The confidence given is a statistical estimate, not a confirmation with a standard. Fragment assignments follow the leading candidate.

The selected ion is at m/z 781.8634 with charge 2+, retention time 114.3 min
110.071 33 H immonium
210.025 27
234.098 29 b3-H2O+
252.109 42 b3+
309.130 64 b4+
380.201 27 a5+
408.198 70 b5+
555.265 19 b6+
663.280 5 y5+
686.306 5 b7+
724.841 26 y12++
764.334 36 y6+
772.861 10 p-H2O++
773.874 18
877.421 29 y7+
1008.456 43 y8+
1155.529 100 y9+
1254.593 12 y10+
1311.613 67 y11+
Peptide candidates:
1. GGHGVFMLTAEQC[Carbamidomethyl]R (0.99)
Chemical formula: C65H103N21O20S2 | Mass error: -0.5 ppm | Intensity explained: 93% | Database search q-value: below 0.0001 | Protein: Ribosomal protein uL3 glutamine methyltransferase (prmB, Q88LV0) | Residues: 279-292 | Protein's organism: Pseudomonas putida | Precursor neutral mass: 1561.712 Da | Order not fixed by the main ion series: A10-R14

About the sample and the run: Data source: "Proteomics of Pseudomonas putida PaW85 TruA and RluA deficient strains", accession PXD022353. In terms of species, the sample is from Pseudomonas putida KT2440. Digest: trypsin. The experiment used LTQ Orbitrap XL as its mass spectrometer.